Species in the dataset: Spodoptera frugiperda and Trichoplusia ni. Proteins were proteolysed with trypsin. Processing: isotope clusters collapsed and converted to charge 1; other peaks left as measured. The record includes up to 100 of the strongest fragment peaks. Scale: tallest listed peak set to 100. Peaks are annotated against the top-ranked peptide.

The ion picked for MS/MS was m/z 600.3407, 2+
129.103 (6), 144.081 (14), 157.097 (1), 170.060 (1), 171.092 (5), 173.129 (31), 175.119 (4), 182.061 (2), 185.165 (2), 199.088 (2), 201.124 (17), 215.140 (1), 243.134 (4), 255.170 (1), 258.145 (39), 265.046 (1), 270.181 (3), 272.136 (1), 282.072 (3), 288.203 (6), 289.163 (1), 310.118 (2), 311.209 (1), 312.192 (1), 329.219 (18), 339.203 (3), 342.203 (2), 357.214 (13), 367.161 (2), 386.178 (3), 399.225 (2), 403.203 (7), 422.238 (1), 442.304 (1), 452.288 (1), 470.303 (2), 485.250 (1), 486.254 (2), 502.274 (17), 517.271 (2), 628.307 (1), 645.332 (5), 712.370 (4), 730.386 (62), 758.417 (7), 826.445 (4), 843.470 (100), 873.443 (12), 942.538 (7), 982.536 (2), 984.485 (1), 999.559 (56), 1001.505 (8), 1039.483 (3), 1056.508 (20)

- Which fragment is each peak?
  {"175.12": "y1", "289.16": "y2", "403.20": "y3", "502.27": "y4", "730.39": "y6", "843.47": "y7", "422.24": "y7(2+)", "942.54": "y8", "999.56": "y9", "201.12": "b2", "258.15": "b3", "357.21": "b4", "470.30": "b5", "272.14": "y2-NH3", "386.18": "y3-NH3", "485.25": "y4-NH3", "712.37": "y6-H2O", "826.45": "y7-NH3", "982.54": "y9-NH3", "339.20": "b4-H2O", "452.29": "b5-H2O", "173.13": "a2", "329.22": "a4", "442.30": "a5", "129.10": "internal GV-CO", "157.10": "internal GV", "215.14": "internal IE-CO", "243.13": "internal IE", "270.18": "internal LGV", "342.20": "internal VIE", "399.23": "internal GVIE"}

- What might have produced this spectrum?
  SLGVIEVVNNR
Match confidence: 99%
Alternatives: none found

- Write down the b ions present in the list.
  b2, b3, b4 and b5.